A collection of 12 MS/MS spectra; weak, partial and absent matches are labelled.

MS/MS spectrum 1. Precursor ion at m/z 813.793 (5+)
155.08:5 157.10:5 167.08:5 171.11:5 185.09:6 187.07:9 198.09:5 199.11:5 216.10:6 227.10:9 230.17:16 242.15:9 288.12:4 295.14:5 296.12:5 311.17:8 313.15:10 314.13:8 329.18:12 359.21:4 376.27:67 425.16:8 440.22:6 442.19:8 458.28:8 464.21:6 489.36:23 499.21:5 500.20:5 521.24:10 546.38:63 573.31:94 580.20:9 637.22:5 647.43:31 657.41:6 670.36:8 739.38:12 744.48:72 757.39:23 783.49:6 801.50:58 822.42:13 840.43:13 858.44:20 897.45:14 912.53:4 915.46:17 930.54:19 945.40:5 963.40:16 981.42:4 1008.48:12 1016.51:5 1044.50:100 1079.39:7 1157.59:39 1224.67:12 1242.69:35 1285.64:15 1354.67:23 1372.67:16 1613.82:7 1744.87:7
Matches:
* [+229.1629]-EVDPSTGELQSLQMPES[+79.9663]EGPSSLDPSQEGPTGLK[+229.1629] | speculative
* [+229.1629]-EVDPSTGELQSLQMPESEGPS[+79.9663]SLDPSQEGPTGLK[+229.1629] | speculative
* [+229.1629]-EVDPSTGELQSLQMPESEGPSS[+79.9663]LDPSQEGPTGLK[+229.1629] | speculative
Too few site-determining ions to place the modification firmly.
Peak labels (first sequence):
m/z 376.27: y1
m/z 489.36: y2
m/z 546.38: y3
m/z 647.43: y4
m/z 744.48: y5
m/z 801.50: y6
m/z 930.54: y7
m/z 1242.69: y10
m/z 359.21: b1
m/z 458.28: b2
m/z 573.31: b3
m/z 670.36: b4
m/z 757.39: b5
m/z 858.44: b6
m/z 915.46: b7
m/z 1044.50: b8
m/z 1157.59: b9
m/z 1285.64: b10
m/z 1372.67: b11
m/z 1613.82: b13
m/z 1744.87: b14
m/z 783.49: y6-H2O
m/z 912.53: y7-H2O
m/z 1224.67: y10-H2O
m/z 739.38: b5-H2O
m/z 840.43: b6-H2O
m/z 897.45: b7-H2O
m/z 1354.67: b11-H2O
m/z 1016.51: a8
m/z 155.08: internal GP
m/z 157.10: internal PS-CO
m/z 167.08: internal PS-H2O
m/z 171.11: internal GL
m/z 185.09: internal PS
m/z 187.07: internal GE
m/z 198.09: internal QS-H2O
m/z 199.11: internal PT
m/z 216.10: internal QS
m/z 227.10: internal PE
m/z 242.15: internal LQ
m/z 288.12: internal TGE
m/z 295.14: internal PSQ-H2O
m/z 311.17: internal LQS-H2O
m/z 313.15: internal PSQ
m/z 329.18: internal LQS
m/z 442.19: internal PSQE
m/z 499.21: internal PSQEG
m/z 230.17: tag ion

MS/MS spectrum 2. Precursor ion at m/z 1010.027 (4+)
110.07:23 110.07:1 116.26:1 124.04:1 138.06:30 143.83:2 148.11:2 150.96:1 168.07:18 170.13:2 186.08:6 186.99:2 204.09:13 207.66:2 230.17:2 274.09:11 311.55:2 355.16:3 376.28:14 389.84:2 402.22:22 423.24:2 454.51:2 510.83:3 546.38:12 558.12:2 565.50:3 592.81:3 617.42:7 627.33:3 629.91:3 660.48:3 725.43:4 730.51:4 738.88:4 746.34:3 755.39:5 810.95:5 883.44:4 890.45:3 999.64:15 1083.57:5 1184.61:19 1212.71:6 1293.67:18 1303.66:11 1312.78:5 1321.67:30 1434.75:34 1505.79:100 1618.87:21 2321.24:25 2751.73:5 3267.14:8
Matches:
* [+229.1629]-GDPQQQSITHIAIPQEAYNAVHVSGS[+79.9663]PTALAAVK[+229.1629] | fair
* [+229.1629]-GDPQQQSITHIAIPQEAYNAVHVS[+79.9663]GSPTALAAVK[+229.1629] | speculative
Too few site-determining ions to place the modification firmly.
Peak labels (first sequence):
m/z 376.28: y1
m/z 546.38: y3
m/z 617.42: y4
m/z 730.51: y5
m/z 999.64: y8
m/z 402.22: b2
m/z 627.33: b4
m/z 755.39: b5
m/z 883.44: b6
m/z 1083.57: b8
m/z 1184.61: b9
m/z 1321.67: b10
m/z 1434.75: b11
m/z 1505.79: b12
m/z 1618.87: b13
m/z 1212.71: y11-H3PO4
m/z 1293.67: y11-NH3
m/z 2321.24: y21-H3PO4
m/z 1303.66: b10-H2O
m/z 355.16: internal PQE
m/z 423.24: internal THIA
m/z 110.07: H immonium
m/z 230.17: tag ion

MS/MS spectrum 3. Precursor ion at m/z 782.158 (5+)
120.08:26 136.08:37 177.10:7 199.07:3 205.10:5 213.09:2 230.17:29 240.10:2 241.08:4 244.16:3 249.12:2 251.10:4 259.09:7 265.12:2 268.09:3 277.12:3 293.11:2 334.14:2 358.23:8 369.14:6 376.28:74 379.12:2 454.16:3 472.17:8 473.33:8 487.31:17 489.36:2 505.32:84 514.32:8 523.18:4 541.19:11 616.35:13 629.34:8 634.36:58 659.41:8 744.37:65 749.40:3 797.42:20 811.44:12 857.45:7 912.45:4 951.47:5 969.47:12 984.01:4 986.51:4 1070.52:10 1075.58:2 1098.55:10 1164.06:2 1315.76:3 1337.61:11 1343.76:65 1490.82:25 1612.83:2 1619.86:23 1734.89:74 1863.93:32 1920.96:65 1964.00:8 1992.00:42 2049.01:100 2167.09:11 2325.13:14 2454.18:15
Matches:
* [+229.1629]-QGVDDIEK[+229.1629]FEDEGAGFEES[+79.9663]SETGDYEEK[+229.1629] | tentative
* [+229.1629]-QGVDDIEK[+229.1629]FEDEGAGFEESS[+79.9663]ETGDYEEK[+229.1629] | tentative
Too few site-determining ions to place the modification firmly.
Peak labels (first sequence):
m/z 376.28: y1
m/z 505.32: y2
m/z 634.36: y3
m/z 797.42: y4
m/z 912.45: y5
m/z 969.47: y6
m/z 1070.52: y7
m/z 358.23: b1
m/z 514.32: b3
m/z 629.34: b4
m/z 744.37: b5
m/z 857.45: b6
m/z 986.51: b7
m/z 1343.76: b8
m/z 1490.82: b9
m/z 1619.86: b10
m/z 1734.89: b11
m/z 1863.93: b12
m/z 1920.96: b13
m/z 1992.00: b14
m/z 2049.01: b15
m/z 1098.55: b16++
m/z 2325.13: b17
m/z 2454.18: b18
m/z 487.31: y2-H2O
m/z 244.16: y2-H2O++
m/z 616.35: y3-H2O
m/z 1315.76: a8
m/z 1964.00: a14
m/z 177.10: internal GF-CO
m/z 205.10: internal GF
m/z 241.08: internal EE-H2O
m/z 249.12: internal FE-CO
m/z 259.09: internal EE
m/z 265.12: internal YE-CO
m/z 277.12: internal FE
m/z 293.11: internal YE
m/z 334.14: internal GFE
m/z 749.40: internal K[+229.1629]FED
m/z 120.08: F immonium
m/z 136.08: Y immonium
m/z 230.17: tag ion

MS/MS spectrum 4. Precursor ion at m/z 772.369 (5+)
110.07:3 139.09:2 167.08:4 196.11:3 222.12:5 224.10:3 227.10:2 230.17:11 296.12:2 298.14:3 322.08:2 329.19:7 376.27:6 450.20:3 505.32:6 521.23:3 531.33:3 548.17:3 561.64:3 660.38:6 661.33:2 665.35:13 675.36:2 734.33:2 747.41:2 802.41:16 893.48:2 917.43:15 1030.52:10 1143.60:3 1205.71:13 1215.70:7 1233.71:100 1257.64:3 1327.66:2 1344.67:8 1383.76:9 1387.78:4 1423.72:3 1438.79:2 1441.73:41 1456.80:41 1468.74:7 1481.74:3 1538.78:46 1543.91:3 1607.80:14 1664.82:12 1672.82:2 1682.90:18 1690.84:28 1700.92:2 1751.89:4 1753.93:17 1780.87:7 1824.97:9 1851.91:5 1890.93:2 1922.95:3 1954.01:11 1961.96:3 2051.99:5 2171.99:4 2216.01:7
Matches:
* [+229.1629]-STLESEK[+229.1629]PGS[+79.9663]PEAAETS[+79.9663]PPSNIIDHC[+57.0215]EK[+229.1629] | good
Calculated monoisotopic mass: 3856.8088 Da
Peak labels:
m/z 376.27: y1
m/z 505.32: y2
m/z 665.35: y3
m/z 802.41: y4
m/z 917.43: y5
m/z 1030.52: y6
m/z 1143.60: y7
m/z 1257.64: y8
m/z 1344.67: y9
m/z 1441.73: y10
m/z 1538.78: y11
m/z 531.33: b3
m/z 660.38: b4
m/z 747.41: b5
m/z 1233.71: b7
m/z 1387.78: b9
m/z 1780.87: b12
m/z 1851.91: b13
m/z 1922.95: b14
m/z 2051.99: b15
m/z 1327.66: y9-NH3
m/z 1423.72: y10-H2O
m/z 1607.80: y12-H3PO4
m/z 1215.70: b7-H2O
m/z 1456.80: b10-H3PO4
m/z 1682.90: b12-H3PO4
m/z 1753.93: b13-H3PO4
m/z 1824.97: b14-H3PO4
m/z 1954.01: b15-H3PO4
m/z 1205.71: a7
m/z 227.10: internal PE
m/z 322.08: internal PGS[+79.9663]
m/z 548.17: internal PGS[+79.9663]PE
m/z 110.07: H immonium
m/z 230.17: tag ion

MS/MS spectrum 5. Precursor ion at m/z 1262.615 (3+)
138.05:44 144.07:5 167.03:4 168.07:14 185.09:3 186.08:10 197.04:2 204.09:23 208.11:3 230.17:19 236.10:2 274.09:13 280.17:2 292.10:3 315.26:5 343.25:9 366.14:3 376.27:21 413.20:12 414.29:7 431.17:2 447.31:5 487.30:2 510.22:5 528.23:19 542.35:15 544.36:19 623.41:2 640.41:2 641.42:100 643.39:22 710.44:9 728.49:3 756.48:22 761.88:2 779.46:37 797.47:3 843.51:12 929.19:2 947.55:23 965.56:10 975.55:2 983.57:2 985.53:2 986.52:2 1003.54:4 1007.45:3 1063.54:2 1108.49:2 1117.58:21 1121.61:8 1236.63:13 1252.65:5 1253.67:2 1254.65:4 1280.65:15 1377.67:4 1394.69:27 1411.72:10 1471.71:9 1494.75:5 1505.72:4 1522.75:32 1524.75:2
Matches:
* [+229.1629]-LAQTLSC[+57.0215]NYNQPSLDDVSVVDSSPASS[+79.9663]PPAK[+229.1629] | good
Calculated monoisotopic mass: 3784.8272 Da
Peak labels:
m/z 376.27: y1
m/z 447.31: y2
m/z 544.36: y3
m/z 641.42: y4
m/z 1063.54: y8
m/z 343.25: b1
m/z 414.29: b2
m/z 542.35: b3
m/z 643.39: b4
m/z 756.48: b5
m/z 843.51: b6
m/z 1003.54: b7
m/z 1117.58: b8
m/z 1280.65: b9
m/z 1394.69: b10
m/z 1522.75: b11
m/z 623.41: y4-H2O
m/z 710.44: y5-H3PO4
m/z 797.47: y6-H3PO4
m/z 965.56: y8-H3PO4
m/z 1254.65: y11-H3PO4
m/z 985.53: b7-H2O
m/z 986.52: b7-NH3
m/z 1377.67: b10-NH3
m/z 1505.72: b11-NH3
m/z 315.26: a1
m/z 728.49: a5
m/z 975.55: a7
m/z 1252.65: a9
m/z 1494.75: a11
m/z 185.09: internal PS
m/z 413.20: internal PSLD
m/z 431.17: internal SLDD
m/z 528.23: internal PSLDD
m/z 230.17: tag ion

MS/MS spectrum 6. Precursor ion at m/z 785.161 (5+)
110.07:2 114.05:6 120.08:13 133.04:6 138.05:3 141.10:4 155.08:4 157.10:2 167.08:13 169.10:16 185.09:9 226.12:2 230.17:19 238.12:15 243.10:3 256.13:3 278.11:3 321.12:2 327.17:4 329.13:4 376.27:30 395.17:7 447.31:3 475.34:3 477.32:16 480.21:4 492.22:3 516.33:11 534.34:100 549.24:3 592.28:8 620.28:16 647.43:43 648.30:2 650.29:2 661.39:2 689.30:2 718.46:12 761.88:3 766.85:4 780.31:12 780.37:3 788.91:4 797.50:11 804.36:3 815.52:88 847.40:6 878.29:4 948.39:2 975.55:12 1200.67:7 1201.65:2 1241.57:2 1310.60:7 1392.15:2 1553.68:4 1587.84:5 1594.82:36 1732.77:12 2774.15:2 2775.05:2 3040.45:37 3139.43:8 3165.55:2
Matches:
* [+42.0106]-AEPSAATQSHSISSSSFGAEPSAPGGGGS[+79.9663]PGAC[+57.0215]PALGTK[+229.1629] | tentative
* [+42.0106]-AEPSAATQSHS[+79.9663]ISSSSFGAEPSAPGGGGSPGAC[+57.0215]PALGTK[+229.1629] | speculative
* [+42.0106]-AEPSAATQSHSIS[+79.9663]SSSFGAEPSAPGGGGSPGAC[+57.0215]PALGTK[+229.1629] | speculative
Too few site-determining ions to place the modification firmly.
Peak labels (first sequence):
m/z 376.27: y1
m/z 477.32: y2
m/z 534.34: y3
m/z 647.43: y4
m/z 718.46: y5
m/z 815.52: y6
m/z 975.55: y7
m/z 1200.67: y10
m/z 114.05: b1
m/z 243.10: b2
m/z 516.33: y3-H2O
m/z 797.50: y6-H2O
m/z 1594.82: y16-H3PO4
m/z 480.21: b5-H2O
m/z 1553.68: b16-NH3
m/z 141.10: internal AP-CO
m/z 155.08: internal PG
m/z 157.10: internal PS-CO
m/z 167.08: internal PS-H2O
m/z 169.10: internal AP
m/z 185.09: internal PS
m/z 226.12: internal APG
m/z 238.12: internal PSA-H2O
m/z 256.13: internal PSA
m/z 327.17: internal PSAA
m/z 329.13: internal AC[+57.0215]P
m/z 110.07: H immonium
m/z 120.08: F immonium
m/z 133.04: C(cam) immonium
m/z 230.17: tag ion

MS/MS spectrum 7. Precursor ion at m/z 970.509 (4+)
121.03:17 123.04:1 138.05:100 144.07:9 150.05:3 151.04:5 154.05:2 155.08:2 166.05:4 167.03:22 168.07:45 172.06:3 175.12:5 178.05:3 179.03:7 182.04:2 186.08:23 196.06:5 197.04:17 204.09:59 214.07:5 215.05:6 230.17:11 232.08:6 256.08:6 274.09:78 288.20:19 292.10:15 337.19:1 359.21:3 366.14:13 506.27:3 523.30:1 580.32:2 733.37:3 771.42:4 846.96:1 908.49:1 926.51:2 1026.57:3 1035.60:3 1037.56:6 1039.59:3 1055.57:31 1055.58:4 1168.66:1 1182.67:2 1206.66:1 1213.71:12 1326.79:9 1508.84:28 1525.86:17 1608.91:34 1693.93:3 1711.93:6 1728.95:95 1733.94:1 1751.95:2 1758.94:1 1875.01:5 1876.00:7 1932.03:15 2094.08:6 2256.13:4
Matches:
* [+229.1629]-EVSSRPST[+79.9663]PGLSVVSGISATSEDIPNK[+229.1629]IEDLR | tentative
* [+229.1629]-EVSSRPS[+79.9663]TPGLSVVSGISATSEDIPNK[+229.1629]IEDLR | speculative
* [+229.1629]-EVSSRPSTPGLSVVS[+79.9663]GISATSEDIPNK[+229.1629]IEDLR | speculative
* [+229.1629]-EVSSRPSTPGLS[+79.9663]VVSGISATSEDIPNK[+229.1629]IEDLR | speculative
Too few site-determining ions to place the modification firmly.
Peak labels (first sequence):
m/z 175.12: y1
m/z 288.20: y2
m/z 1213.71: y8
m/z 1326.79: y9
m/z 1758.94: y13
m/z 359.21: b1
m/z 771.42: b5-NH3
m/z 1055.57: b8-H3PO4
m/z 1751.95: b16-H3PO4
m/z 230.17: tag ion

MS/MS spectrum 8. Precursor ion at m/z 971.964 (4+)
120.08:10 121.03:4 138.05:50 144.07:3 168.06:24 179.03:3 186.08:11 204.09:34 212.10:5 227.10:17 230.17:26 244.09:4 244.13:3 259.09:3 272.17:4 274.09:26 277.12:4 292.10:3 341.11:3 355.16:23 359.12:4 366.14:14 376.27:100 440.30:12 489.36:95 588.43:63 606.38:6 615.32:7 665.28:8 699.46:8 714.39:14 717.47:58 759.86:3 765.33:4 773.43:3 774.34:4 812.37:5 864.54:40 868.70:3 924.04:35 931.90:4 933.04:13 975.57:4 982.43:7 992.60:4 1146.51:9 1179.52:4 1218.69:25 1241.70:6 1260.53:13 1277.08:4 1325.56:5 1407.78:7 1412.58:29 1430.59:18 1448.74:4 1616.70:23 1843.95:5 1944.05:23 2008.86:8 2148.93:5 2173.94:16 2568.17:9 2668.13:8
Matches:
* [+229.1629]-RC[+57.0215]S[+79.9663]VTSMESTVSSGTQTTVQDDPEQFEVIK[+229.1629] | good
Calculated monoisotopic mass: 3883.8263 Da
Peak labels:
m/z 376.27: y1
m/z 489.36: y2
m/z 588.43: y3
m/z 717.47: y4
m/z 864.54: y5
m/z 992.60: y6
m/z 1218.69: y8
m/z 1448.74: y10
m/z 812.37: b4
m/z 1260.53: b8
m/z 774.34: b11++
m/z 699.46: y4-H2O
m/z 975.57: y6-NH3
m/z 615.32: b3-H3PO4
m/z 714.39: b4-H3PO4
m/z 982.43: b6-H2O
m/z 665.28: b9-H2O++
m/z 1430.59: b10-H2O
m/z 765.33: b11-H2O++
m/z 1616.70: b12-H2O
m/z 931.90: b15-NH3++
m/z 1146.51: b19-NH3++
m/z 1325.56: b22-NH3++
m/z 227.10: internal PE
m/z 244.09: internal QD
m/z 277.12: internal FE
m/z 355.16: internal PEQ
m/z 359.12: internal QDD
m/z 120.08: F immonium
m/z 230.17: tag ion

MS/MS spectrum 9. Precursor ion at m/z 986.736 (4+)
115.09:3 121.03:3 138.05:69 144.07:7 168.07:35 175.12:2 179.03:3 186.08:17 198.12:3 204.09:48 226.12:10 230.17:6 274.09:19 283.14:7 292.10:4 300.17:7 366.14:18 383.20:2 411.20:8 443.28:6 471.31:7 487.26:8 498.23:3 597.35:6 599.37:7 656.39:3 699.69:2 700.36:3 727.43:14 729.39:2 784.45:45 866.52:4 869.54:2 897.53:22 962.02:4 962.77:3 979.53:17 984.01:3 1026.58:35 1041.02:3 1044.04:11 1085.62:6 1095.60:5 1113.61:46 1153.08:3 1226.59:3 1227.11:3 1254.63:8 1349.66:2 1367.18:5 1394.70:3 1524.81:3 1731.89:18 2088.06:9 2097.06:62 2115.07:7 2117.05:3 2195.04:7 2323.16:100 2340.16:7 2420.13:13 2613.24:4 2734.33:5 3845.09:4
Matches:
* [+229.1629]-LQQGAGLESPQGQPEPGAAS[+79.9663]PQRQQDLHLESPQR | firm
Calculated monoisotopic mass: 3942.9177 Da
Peak labels:
m/z 175.12: y1
m/z 487.26: y4
m/z 729.39: y6
m/z 979.53: y8
m/z 1731.89: y14
m/z 2195.04: y19
m/z 471.31: b2
m/z 599.37: b3
m/z 656.39: b4
m/z 727.43: b5
m/z 784.45: b6
m/z 897.53: b7
m/z 1026.58: b8
m/z 1113.61: b9
m/z 383.20: y3-NH3
m/z 2097.06: y19-H3PO4
m/z 2323.16: y21-H3PO4
m/z 1254.63: y23-H3PO4++
m/z 1367.18: y25-H3PO4++
m/z 1095.60: b9-H2O
m/z 2115.07: b20-H3PO4
m/z 2340.16: b22-H3PO4
m/z 2420.13: b22-H2O
m/z 869.54: a7
m/z 1085.62: a9
m/z 198.12: internal PQ-CO
m/z 226.12: internal PQ
m/z 283.14: internal PQG
m/z 411.20: internal PQGQ
m/z 230.17: tag ion

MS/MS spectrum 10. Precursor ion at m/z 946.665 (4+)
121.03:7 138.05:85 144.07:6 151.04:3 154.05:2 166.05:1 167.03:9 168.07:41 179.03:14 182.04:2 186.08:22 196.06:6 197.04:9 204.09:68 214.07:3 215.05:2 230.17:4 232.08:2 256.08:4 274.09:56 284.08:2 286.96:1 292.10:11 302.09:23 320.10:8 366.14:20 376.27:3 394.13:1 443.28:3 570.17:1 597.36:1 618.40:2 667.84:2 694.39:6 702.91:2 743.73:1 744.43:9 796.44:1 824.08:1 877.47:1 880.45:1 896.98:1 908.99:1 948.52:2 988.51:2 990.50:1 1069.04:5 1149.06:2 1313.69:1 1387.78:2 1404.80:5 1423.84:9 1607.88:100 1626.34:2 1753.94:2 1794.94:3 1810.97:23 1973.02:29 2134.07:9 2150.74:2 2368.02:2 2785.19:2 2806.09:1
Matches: none found

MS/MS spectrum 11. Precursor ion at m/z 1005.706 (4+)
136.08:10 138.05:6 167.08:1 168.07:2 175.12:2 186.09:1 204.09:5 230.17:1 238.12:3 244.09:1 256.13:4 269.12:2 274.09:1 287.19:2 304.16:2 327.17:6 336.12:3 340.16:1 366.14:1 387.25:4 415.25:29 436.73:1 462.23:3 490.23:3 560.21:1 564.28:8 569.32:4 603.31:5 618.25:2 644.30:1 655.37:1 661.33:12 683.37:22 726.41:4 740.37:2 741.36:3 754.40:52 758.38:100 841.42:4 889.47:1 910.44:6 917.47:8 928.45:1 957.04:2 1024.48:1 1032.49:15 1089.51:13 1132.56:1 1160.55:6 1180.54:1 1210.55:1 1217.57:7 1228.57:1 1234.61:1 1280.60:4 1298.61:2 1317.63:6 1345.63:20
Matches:
* [+229.1629]-GQPGNAYDGAGQPSAAYLSM[+15.9949]SQGAVANANST[+79.9663]PPPYER | fair
* [+229.1629]-GQPGNAYDGAGQPSAAYLSM[+15.9949]SQGAVANANS[+79.9663]TPPPYER | speculative
Too few site-determining ions to place the modification firmly.
Peak labels (first sequence):
m/z 175.12: y1
m/z 304.16: y2
m/z 564.28: y4
m/z 661.33: y5
m/z 758.38: y6
m/z 287.19: b1
m/z 415.25: b2
m/z 569.32: b4
m/z 683.37: b5
m/z 754.40: b6
m/z 917.47: b7
m/z 1032.49: b8
m/z 1089.51: b9
m/z 1160.55: b10
m/z 1217.57: b11
m/z 1345.63: b12
m/z 644.30: y5-NH3
m/z 740.37: y6-H2O
m/z 741.36: y6-NH3
m/z 841.42: y7-H3PO4
m/z 928.45: y8-H3PO4
m/z 1298.61: y12-H3PO4
m/z 387.25: a2
m/z 655.37: a5
m/z 726.41: a6
m/z 889.47: a7
m/z 1132.56: a10
m/z 1317.63: a12
m/z 186.09: internal NA
m/z 238.12: internal PSA-H2O
m/z 244.09: internal DGA
m/z 256.13: internal PSA
m/z 269.12: internal PGN
m/z 327.17: internal PSAA
m/z 336.12: internal YDG
m/z 340.16: internal PGNA
m/z 490.23: internal PSAAY
m/z 603.31: internal PSAAYL
m/z 618.25: internal PGNAYD
m/z 136.08: Y immonium
m/z 230.17: tag ion

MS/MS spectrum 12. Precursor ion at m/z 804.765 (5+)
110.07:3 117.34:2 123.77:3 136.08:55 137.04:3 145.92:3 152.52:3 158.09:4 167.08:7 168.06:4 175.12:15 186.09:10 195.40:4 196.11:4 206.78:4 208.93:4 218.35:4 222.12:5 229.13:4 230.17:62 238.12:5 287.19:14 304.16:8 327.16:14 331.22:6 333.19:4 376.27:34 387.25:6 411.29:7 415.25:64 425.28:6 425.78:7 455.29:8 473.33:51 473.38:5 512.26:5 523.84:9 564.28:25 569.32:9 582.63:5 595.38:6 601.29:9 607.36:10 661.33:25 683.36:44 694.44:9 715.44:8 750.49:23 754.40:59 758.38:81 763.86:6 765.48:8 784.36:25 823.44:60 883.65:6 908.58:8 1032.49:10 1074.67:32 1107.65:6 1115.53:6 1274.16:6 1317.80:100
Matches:
* [+229.1629]-GQPGNAYDGAGQPSAAYLSM[+15.9949]SQGAVANANST[+79.9663]PPPYER | tentative
* [+229.1629]-GQPGNAYDGAGQPSAAYLSM[+15.9949]SQGAVANANS[+79.9663]TPPPYER | speculative
Too few site-determining ions to place the modification firmly.
Peak labels (first sequence):
m/z 175.12: y1
m/z 304.16: y2
m/z 564.28: y4
m/z 661.33: y5
m/z 758.38: y6
m/z 287.19: b1
m/z 415.25: b2
m/z 569.32: b4
m/z 683.36: b5
m/z 754.40: b6
m/z 1032.49: b8
m/z 158.09: y1-NH3
m/z 387.25: a2
m/z 186.09: internal NA
m/z 327.16: internal PSAA
m/z 136.08: Y immonium
m/z 230.17: tag ion

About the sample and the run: Origin (species): Homo sapiens. The protein sample was treated with trypsin for digestion. The data come from Q Exactive. Peaks come from MaxQuant's processed lists, in which most multiply charged fragments are given as 1+.